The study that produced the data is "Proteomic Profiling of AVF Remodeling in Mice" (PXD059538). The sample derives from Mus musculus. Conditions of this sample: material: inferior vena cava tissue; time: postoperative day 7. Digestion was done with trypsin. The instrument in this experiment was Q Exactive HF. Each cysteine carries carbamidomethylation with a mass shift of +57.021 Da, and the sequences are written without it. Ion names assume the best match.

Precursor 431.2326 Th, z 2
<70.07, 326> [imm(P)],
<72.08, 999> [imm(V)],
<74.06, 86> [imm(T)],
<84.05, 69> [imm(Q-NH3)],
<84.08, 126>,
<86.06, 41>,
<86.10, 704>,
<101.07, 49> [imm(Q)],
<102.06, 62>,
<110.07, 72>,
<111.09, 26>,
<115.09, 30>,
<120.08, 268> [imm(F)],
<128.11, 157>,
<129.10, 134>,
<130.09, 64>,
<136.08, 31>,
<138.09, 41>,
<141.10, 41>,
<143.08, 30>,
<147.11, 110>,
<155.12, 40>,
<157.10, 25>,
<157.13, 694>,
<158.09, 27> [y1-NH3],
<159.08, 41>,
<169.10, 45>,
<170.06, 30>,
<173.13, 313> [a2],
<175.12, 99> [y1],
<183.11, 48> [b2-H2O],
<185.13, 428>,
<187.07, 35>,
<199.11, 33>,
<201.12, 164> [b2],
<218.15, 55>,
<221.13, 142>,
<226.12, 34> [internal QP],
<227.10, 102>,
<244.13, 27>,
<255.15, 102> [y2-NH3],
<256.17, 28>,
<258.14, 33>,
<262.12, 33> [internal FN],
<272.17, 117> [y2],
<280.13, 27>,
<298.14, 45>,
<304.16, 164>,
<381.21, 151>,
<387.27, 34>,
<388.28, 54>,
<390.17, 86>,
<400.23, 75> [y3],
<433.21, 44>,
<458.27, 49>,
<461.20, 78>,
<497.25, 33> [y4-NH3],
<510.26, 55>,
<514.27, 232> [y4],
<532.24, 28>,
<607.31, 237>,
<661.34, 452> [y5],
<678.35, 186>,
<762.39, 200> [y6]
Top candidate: VTFNQPR
Confidence: 0.99
Mods: none
Elemental formula: C38H60N12O11
Theoretical neutral mass: 860.4505 Da
Precursor error: +0.2 ppm
Explained intensity: 44%
Cleavages seen: 6 of 6
Species: Mus musculus
Measured neutral mass: 860.451 Da